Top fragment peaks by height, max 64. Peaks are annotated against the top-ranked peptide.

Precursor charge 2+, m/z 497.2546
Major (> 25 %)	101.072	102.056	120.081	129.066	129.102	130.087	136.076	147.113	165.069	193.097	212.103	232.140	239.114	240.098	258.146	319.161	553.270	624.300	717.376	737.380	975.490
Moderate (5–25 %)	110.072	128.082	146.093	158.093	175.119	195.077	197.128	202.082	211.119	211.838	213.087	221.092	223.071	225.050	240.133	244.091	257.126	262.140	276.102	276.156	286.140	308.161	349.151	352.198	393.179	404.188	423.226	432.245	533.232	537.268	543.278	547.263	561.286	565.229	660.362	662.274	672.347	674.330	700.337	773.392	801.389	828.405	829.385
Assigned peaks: 147.11 (y1 +K); 276.16 (y2 +E); 423.23 (y3 +F); 537.27 (y4 +N); 624.30 (y5 +S); 737.38 (y6 +I); 257.13 (b2 +QQ); 129.10 (y1-H2O); 130.09 (y1-NH3); 258.15 (y2-H2O); 239.11 (b2-H2O); 240.10 (b2-NH3); 352.20 (b3-H2O); 553.27 (b5-H2O); 700.34 (b6-H2O); 829.39 (b7-H2O); 101.07 (a1); 202.08 (int. SN); 349.15 (int. SNF); 102.06 (Imm-E); 120.08 (Imm-F)
ID: QQISNFEK
Confidence in the match: high
Mods: none; Matched intensity: 51%; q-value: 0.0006; Protein match: DNA repair protein RecN (recN, P17894); Location: 218-225; Observed mass: 992.495 Da

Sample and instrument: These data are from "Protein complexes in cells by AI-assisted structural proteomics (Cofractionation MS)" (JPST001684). The origin of the sample is Bacillus subtilis subsp. subtilis str. 168. Sample details: strain: 168. Proteolysis: trypsin. Data acquired on Q Exactive.